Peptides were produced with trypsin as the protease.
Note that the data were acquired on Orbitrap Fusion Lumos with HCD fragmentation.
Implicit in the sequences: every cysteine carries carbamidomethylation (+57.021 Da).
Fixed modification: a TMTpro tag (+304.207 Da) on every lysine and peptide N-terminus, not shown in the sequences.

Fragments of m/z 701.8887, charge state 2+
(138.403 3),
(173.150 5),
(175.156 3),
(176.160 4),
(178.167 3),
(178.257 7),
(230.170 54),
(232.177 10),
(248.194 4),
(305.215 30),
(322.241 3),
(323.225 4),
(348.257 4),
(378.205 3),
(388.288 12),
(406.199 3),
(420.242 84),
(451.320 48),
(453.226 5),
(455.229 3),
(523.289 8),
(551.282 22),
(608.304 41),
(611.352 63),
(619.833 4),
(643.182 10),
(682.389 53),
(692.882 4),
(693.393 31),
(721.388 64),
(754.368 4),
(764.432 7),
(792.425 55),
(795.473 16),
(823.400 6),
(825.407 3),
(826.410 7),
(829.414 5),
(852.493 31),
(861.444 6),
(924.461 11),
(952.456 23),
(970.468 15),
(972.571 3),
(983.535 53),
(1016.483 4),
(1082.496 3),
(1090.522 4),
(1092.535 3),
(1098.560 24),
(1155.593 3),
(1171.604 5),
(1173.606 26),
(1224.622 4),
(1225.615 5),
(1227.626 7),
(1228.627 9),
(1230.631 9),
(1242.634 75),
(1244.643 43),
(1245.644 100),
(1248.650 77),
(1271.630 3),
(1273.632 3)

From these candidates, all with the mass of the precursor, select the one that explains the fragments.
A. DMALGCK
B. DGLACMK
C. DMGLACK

Candidate C.

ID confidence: 99%
Marked peaks: y1 +K (451.32), y2 +C (611.35), y3 +A (682.39), y4 +L (795.47), y5 +G (852.49), y6 +M (983.54), b1 +D (420.24), b2 +M (551.28), b3 +G (608.30), b4 +L (721.39), b5 +A (792.43), b6 +C (952.46), a2 (523.29), a4 (693.39), a5 (764.43), a6 (924.46), p-H2O^2+ (692.88), intact tag (305.22)